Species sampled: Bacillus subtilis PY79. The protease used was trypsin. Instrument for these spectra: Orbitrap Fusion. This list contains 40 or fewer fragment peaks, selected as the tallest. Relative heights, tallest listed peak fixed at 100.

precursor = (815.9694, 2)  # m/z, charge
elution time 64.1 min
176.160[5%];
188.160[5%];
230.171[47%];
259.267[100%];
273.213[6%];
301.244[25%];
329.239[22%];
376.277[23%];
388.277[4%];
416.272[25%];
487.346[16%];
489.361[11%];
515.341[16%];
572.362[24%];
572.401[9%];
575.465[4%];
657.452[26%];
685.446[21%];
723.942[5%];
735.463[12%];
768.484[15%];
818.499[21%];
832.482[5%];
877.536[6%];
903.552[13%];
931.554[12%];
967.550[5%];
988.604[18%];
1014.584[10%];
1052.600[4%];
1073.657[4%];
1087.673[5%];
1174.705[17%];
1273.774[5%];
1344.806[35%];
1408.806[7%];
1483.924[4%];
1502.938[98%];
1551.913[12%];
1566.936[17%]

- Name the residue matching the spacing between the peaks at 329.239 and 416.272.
  The distance between the peaks is 87.033, which fits the residue mass of serine (S), 87.032.

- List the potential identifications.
  (+229.16)-VSVGIM(+15.99)YM(+15.99)IK(+229.16) [almost certain]

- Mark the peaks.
    230.171 tag ion
  301.244 a1
  329.239 b1
  376.277 y1
  388.277 a2
  416.272 b2
  487.346 a3
  489.361 y2
  515.341 b3
  572.362 b4
  572.401 y3-CH4SO
  657.452 a5
  685.446 b5
  735.463 y4-CH4SO
  768.484 b6-CH4SO
  832.482 b6
  931.554 b7-CH4SO
  1052.600 y7-CH4SO

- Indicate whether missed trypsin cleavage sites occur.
  None were missed.